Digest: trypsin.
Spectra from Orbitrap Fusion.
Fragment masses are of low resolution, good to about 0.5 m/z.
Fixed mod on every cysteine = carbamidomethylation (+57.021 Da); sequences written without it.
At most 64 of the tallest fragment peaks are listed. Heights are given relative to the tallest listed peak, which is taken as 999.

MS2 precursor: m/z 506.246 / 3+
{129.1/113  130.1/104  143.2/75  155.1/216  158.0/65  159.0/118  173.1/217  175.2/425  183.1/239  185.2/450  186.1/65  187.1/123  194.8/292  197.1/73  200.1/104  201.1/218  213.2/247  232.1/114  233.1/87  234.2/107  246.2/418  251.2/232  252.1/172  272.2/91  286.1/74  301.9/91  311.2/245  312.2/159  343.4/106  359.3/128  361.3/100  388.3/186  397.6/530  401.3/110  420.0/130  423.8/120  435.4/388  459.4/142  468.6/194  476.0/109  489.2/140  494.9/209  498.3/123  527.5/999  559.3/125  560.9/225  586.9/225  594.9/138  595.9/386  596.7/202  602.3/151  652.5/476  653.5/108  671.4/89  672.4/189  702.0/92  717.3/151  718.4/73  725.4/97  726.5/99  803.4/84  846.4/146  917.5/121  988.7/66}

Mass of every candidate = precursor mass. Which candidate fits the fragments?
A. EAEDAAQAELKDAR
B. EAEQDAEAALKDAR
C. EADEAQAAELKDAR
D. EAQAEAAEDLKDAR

Choice D (EAQAEAAEDLKDAR).

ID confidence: 99%
Marked peaks: y1 (175.2), y2 (246.2), y3 (361.3), y4 (489.2), y5 (602.3), y5++ (301.9), y6 (717.3), y6++ (359.3), y7 (846.4), y7++ (423.8), y8 (917.5), y8++ (459.4), y9 (988.7), y9++ (494.9), y10++ (559.3), y11++ (594.9), b2 (201.1), b7 (671.4), y1-NH3 (158.0), b2-H2O (183.1), b3-H2O (311.2), a2 (173.1), y6 M+1 (718.4)